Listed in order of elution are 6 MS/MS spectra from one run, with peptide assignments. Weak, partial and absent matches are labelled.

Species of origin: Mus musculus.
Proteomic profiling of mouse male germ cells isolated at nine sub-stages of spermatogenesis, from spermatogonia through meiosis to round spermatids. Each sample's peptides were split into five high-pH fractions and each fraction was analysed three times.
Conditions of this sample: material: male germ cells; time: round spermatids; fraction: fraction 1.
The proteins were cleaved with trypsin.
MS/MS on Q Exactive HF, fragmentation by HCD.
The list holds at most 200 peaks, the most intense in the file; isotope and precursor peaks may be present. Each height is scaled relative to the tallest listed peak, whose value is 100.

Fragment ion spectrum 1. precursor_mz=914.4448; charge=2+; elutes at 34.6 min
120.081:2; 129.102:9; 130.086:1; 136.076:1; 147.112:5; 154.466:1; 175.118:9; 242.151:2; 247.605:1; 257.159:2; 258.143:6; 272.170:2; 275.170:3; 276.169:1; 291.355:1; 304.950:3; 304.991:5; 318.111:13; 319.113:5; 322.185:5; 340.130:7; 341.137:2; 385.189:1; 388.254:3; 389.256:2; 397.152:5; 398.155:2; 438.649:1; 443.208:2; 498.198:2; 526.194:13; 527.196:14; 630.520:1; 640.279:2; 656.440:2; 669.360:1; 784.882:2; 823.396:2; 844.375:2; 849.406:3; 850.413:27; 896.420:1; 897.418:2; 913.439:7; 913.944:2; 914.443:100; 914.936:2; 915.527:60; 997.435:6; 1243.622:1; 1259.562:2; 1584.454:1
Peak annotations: -
Peptide: no confident match

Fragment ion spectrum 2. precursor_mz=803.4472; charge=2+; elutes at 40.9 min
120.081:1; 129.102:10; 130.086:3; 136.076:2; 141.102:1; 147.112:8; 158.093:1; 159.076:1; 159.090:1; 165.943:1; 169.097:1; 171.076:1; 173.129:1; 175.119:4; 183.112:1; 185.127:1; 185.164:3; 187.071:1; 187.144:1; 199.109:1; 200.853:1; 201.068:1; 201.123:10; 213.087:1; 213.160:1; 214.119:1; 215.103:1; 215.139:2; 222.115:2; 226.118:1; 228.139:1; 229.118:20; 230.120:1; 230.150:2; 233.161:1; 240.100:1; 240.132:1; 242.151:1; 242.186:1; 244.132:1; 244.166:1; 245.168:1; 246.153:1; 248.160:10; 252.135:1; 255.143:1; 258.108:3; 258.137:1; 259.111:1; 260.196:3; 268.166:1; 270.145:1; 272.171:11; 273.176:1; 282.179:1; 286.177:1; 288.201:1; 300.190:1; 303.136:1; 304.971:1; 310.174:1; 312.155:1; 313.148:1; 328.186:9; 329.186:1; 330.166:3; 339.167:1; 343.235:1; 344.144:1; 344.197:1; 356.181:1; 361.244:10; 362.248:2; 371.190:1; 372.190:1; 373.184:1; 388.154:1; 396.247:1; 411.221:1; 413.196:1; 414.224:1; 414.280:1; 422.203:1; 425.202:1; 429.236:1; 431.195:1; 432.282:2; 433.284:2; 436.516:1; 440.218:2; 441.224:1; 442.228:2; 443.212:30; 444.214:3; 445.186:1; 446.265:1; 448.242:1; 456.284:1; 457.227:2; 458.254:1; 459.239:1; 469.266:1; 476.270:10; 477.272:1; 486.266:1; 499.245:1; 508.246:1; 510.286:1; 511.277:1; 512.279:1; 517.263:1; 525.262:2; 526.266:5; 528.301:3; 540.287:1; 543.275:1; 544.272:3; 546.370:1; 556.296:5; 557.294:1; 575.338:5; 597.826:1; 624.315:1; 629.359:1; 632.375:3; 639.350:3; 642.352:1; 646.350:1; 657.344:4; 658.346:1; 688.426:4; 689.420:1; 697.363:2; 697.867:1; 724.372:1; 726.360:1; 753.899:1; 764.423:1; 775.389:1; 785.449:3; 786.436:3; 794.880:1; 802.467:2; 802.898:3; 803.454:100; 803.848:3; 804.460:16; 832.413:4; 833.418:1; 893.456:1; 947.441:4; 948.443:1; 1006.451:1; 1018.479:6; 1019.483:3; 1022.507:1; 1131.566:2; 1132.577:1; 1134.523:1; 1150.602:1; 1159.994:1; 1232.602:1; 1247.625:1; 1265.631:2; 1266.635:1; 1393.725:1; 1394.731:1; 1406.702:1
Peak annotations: -
Peptide: no reliable match

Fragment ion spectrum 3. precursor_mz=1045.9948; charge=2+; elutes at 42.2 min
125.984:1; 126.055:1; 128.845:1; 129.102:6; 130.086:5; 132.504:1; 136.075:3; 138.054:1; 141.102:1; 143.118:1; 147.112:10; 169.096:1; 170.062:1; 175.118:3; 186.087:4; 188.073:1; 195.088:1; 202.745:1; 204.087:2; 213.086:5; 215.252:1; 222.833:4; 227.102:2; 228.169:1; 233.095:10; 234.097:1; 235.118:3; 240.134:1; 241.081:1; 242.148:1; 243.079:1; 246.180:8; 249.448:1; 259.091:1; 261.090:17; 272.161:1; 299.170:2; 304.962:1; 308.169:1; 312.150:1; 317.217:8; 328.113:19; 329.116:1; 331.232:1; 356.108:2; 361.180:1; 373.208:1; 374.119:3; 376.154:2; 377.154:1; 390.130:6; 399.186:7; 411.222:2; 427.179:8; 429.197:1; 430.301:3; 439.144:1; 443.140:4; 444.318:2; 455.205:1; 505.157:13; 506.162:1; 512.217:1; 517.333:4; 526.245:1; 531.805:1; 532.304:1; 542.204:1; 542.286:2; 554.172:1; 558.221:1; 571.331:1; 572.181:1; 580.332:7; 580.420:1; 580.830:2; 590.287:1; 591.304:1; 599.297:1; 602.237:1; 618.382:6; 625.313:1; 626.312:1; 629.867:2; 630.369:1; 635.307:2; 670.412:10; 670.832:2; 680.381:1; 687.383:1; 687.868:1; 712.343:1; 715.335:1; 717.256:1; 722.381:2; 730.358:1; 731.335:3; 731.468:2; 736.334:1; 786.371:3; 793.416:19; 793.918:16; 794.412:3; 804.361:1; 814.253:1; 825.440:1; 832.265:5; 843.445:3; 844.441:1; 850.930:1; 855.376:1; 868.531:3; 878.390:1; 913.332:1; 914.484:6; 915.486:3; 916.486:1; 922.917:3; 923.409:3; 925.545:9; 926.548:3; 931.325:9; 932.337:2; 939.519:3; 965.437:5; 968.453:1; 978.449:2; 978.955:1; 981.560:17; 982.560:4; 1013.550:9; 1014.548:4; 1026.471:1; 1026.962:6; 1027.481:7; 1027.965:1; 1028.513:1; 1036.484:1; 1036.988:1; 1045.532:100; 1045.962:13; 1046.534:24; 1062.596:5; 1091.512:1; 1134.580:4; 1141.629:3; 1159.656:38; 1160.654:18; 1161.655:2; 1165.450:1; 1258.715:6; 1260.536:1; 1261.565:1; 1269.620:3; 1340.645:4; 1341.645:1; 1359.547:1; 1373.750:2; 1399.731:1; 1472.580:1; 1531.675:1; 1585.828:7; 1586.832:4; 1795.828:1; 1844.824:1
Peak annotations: -
Peptide: no confident match

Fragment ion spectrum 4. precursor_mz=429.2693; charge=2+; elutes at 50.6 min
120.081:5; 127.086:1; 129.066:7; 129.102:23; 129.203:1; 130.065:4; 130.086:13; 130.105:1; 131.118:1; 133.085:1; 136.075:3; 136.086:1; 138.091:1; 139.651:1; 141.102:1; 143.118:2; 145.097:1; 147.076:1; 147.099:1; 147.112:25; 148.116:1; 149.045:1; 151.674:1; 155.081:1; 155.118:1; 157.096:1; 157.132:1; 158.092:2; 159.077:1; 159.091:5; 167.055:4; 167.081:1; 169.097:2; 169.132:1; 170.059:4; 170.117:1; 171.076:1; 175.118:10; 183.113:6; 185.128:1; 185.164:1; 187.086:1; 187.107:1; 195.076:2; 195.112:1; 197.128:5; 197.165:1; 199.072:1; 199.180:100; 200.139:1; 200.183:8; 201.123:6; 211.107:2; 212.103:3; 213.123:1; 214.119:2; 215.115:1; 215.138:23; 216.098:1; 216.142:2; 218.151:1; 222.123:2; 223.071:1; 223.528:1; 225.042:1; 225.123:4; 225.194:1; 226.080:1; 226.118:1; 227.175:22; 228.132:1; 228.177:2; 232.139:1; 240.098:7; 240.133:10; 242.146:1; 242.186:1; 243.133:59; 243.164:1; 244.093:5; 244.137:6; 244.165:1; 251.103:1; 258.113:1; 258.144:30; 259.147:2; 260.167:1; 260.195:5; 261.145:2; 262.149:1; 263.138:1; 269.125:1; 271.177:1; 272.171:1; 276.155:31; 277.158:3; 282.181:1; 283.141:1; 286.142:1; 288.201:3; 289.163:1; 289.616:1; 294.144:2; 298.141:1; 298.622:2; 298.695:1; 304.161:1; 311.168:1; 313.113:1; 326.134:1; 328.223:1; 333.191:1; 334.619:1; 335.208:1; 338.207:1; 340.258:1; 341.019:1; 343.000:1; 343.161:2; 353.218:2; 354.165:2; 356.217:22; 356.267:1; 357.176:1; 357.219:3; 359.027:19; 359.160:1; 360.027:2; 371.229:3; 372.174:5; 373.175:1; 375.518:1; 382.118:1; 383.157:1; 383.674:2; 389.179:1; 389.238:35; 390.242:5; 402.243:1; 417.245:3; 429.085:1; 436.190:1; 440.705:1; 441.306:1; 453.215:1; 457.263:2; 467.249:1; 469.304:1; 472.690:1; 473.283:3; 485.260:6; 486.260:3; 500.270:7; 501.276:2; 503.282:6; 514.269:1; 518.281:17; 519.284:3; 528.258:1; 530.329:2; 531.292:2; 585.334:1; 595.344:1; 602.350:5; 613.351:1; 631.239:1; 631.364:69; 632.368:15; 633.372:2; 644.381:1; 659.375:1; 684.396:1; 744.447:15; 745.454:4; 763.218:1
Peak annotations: 147.112 is y(1) +K, 276.155 is y(2) +E, 389.238 is y(3) +I, 518.281 is y(4) +E, 631.364 is y(5) +L, 744.447 is y(6) +I, 227.175 is b(2) +LI, 340.258 is b(3) +L, 469.304 is b(4) +E, 129.102 is y(1)-H2O, 130.086 is y(1)-NH3, 258.144 is y(2)-H2O, 371.229 is y(3)-H2O, 500.270 is y(4)-H2O, 613.351 is y(5)-H2O, 199.180 is a(2), 441.306 is a(4), 215.138 is int. LE-CO, 225.123 is int. LE-H2O, 243.133 is int. LE, 338.207 is int. ILE-H2O, 354.165 is int. EIE-H2O, 356.217 is int. ILE, 372.174 is int. EIE, 485.260 is int. LEIE, 148.116 is y(1) 13C, 200.183 is a(2) 13C, 216.142 is int. LE-CO 13C, 228.177 is b(2) 13C, 244.137 is int. LE 13C, 259.147 is y(2)-H2O 13C, 277.158 is y(2) 13C, 357.219 is int. ILE 13C, 373.175 is int. EIE 13C, 390.242 is y(3) 13C, 486.260 is int. LEIE 13C, 501.276 is y(4)-H2O 13C, 519.284 is y(4) 13C, 632.368 is y(5) 13C, 633.372 is y(5) 13C2, 745.454 is y(6) 13C
Peptide: LILEIEK (90%)
Molecular formula: C40H72N8O12
Precursor error: -3.4 ppm

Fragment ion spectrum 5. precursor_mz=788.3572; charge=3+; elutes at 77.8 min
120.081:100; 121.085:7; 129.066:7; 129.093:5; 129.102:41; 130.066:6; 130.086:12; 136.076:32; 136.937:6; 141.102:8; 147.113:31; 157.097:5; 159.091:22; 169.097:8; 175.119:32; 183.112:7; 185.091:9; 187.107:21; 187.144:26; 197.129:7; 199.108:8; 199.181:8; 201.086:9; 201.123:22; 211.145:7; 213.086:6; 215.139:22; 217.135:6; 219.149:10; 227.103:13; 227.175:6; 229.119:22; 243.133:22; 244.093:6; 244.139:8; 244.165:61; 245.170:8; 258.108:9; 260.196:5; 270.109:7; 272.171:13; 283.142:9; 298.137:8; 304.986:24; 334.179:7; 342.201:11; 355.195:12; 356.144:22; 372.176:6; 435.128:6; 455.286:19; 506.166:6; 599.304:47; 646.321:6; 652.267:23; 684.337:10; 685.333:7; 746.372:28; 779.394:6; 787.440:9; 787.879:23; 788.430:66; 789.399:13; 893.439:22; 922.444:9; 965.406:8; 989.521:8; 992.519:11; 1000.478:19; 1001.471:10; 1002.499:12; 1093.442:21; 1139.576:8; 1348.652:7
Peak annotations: -
Peptide: unidentified

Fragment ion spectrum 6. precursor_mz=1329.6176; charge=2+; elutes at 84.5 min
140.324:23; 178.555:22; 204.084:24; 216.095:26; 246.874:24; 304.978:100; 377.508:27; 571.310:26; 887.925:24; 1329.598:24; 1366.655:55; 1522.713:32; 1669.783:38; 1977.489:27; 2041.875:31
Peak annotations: 1366.655 is y(11), 1522.713 is b(13)
Peptide: ISMSVQQRC[+57.0215]TTVMPTRC[+57.0215]VSTC[+57.0215]R (60%)